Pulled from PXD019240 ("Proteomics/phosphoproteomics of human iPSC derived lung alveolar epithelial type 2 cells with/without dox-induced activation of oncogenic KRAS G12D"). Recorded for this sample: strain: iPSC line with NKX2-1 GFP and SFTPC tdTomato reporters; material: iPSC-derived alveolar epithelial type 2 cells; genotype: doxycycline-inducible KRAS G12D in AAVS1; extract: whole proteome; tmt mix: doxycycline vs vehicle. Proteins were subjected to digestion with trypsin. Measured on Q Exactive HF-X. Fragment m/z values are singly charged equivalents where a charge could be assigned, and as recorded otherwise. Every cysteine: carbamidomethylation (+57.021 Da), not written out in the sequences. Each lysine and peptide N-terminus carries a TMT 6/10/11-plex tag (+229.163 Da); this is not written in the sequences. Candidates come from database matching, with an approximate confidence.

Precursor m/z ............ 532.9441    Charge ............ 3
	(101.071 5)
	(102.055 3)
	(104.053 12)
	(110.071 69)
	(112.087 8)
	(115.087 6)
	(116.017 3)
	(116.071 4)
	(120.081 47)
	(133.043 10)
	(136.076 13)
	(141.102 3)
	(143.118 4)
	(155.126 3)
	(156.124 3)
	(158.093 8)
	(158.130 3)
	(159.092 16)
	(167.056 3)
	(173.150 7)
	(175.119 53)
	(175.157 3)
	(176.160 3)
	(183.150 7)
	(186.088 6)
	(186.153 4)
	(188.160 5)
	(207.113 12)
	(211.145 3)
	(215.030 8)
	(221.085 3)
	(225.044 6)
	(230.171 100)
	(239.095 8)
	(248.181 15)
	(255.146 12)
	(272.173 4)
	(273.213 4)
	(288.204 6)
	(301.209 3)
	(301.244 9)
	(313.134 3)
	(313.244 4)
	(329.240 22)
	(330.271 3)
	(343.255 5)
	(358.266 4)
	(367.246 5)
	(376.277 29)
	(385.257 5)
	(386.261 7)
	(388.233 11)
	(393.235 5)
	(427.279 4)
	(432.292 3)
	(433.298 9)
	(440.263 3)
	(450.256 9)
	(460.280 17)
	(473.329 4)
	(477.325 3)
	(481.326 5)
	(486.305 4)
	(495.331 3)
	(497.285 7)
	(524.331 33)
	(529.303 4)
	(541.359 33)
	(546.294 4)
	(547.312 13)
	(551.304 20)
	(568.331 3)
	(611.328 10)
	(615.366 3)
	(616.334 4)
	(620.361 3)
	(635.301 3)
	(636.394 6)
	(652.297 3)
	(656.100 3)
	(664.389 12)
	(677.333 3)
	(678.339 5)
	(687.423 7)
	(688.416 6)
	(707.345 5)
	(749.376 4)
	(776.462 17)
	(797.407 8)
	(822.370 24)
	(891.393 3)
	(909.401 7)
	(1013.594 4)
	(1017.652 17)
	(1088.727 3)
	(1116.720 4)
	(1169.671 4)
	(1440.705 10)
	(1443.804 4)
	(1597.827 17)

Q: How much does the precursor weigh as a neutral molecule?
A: Evaluating 3 × (m/z − 1.00728) gives 1595.810 Da.

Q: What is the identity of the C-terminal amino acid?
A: R, that is, arginine.

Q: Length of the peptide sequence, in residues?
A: It has 11 residues.

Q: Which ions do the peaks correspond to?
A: 175.119: y1 +R, 541.359: y4 +PIR, 388.233: y6++ +SF, 329.240: b1 +V, 460.280: b2 +M, 547.312: b3 +S, 707.345: b4 +C, 822.370: b5 +D, 909.401: b6 +S, 158.093: y1-NH3, 427.279: y3-NH3, 524.331: y4-NH3, 529.303: b3-H2O, 891.393: b6-H2O, 301.244: a1, 367.246: int PIR, 104.053: immonium M, 112.087: immonium R-NH3, 120.081: immonium F, 133.043: immonium C(cam), 230.171: tag ion

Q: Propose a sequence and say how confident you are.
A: VMSCDSFPIRR
Probability: 0.99
Other candidates: none close

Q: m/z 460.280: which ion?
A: m/z 460.280 is due to b2, that is, the first 2 residues (VM), charge 1+.

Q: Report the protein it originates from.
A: Zinc finger CCCH-type antiviral protein 1 (ZC3HAV1, Q7Z2W4), residues 578 to 588.

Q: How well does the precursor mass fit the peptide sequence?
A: theoretical_mz=532.9444; error=-0.6 ppm.

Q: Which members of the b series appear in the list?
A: b1, b2, b3, b4, b5 and b6.